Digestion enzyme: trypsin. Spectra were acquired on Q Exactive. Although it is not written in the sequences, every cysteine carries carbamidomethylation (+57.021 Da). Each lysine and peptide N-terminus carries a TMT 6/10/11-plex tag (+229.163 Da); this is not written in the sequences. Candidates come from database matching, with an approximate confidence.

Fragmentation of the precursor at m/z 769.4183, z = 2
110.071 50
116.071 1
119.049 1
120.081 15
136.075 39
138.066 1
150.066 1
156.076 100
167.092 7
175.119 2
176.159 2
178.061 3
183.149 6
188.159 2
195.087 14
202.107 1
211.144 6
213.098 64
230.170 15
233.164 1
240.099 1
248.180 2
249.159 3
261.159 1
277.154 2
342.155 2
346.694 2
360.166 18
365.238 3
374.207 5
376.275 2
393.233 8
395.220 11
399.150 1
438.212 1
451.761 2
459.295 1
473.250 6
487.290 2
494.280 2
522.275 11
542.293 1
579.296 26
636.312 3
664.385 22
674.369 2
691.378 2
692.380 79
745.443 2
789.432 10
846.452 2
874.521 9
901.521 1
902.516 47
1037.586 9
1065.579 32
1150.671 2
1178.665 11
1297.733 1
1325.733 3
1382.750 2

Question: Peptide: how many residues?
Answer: The peptide has 11 residues.

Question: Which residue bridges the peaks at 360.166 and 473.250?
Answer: The difference is 113.084, which corresponds to leucine or isoleucine (L/I), residue mass 113.084.

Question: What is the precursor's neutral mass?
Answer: Subtract 1.00728 from the m/z and multiply the result by 2: 1536.822 Da.

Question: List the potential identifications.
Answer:
1. YEGLPIYLFGH - near certain, 99%

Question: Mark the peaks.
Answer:
110.071,immonium H
120.081,immonium F
136.075,immonium Y
138.066,y1-H2O
156.076,y1
183.149,int LP-CO
195.087,y2-H2O
211.144,int LP
213.098,y2
230.170,cleaved tag
233.164,int LF-CO
249.159,int IY-CO
261.159,int LF
277.154,int IY
342.155,y3-H2O
360.166,y3
365.238,a1
374.207,int PIY
393.233,b1
473.250,y4
487.290,int LPIY
494.280,a2
522.275,b2
579.296,b3
636.312,y5
664.385,a4
674.369,b4-H2O
691.378,int PIYLFG
692.380,b4
789.432,b5
846.452,y7
874.521,a6
902.516,b6
1037.586,a7
1065.579,b7
1150.671,a8
1178.665,b8
1297.733,a9
1325.733,b9
1382.750,b10

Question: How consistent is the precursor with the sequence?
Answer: The deviation from the calculated m/z of 769.4163 is +2.7 ppm.

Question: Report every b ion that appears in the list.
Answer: b1, b2, b3, b4, b5, b6, b7, b8, b9 and b10.

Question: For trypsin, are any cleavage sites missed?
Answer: None present.